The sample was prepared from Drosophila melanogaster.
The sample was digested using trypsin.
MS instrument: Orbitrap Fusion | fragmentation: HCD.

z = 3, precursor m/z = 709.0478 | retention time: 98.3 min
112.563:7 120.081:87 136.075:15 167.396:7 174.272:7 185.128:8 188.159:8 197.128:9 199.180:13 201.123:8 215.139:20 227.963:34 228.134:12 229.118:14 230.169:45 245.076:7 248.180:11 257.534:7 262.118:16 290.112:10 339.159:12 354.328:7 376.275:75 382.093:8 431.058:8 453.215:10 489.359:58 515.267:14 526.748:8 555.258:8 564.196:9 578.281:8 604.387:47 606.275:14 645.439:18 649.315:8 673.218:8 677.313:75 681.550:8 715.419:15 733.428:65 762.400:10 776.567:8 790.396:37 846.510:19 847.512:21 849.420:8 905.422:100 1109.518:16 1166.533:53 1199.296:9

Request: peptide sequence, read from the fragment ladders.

The precursor at m/z 709.0478 with charge 3+ has a neutral mass of 2124.122 Da.

The y series goes from the C-terminus, and its starting value is water plus a proton (19.018):
y1 376.275: +357.257 = K(+229.16)
y2 489.359: +113.084 = L/I
y3 604.387: +115.028 = D
y4 733.428: +129.041 = E
y5 846.510: +113.082 = L/I
Difference between MH+ and the last y ion: 1278.62 = an unassigned stretch

b-ion ladder, read starting at the N-terminus, from a single proton (1.007):
b(n) 606.275: +605.268 = an unassigned stretch
b(n) 677.313: +71.038 = A
b(n) 790.396: +113.083 = L/I
b(n) 905.422: +115.026 = D
b(n) 1109.518: +204.096 = a gap that may be F + G (this step gives no order)
b(n) 1166.533: +57.015 = G

Joining the ladders at b 1166.533 and y 846.510: 113.09 = L/I

These steps get as far as <605.268>ALD<204.096>GLLEDLK(+229.16), leaving the gaps open. Any L could be I.

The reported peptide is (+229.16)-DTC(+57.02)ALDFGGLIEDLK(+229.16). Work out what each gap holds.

(+229.16)-DTC(+57.02) accounts for the 605.268 gap (calc. 605.268).
FG accounts for the 204.096 gap (calc. 204.090).
Calculated mass 2124.118 Da; observed 2124.122 Da.

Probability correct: 99%
Ion assignments: 120.081 F immonium; 185.128 int. AL; 201.123 int. LD-28; 228.134 int. GGL; 229.118 int. LD; 230.169 cleaved tag; 245.076 int. ED; 262.118 int. FGG; 376.275 y1; 489.359 y2; 578.281 a3; 604.387 y3; 606.275 b3; 649.315 a4; 677.313 b4; 715.419 y4-18; 733.428 y4; 762.400 a5; 790.396 b5; 846.510 y5; 905.422 b6; 1109.518 b8; 1166.533 b9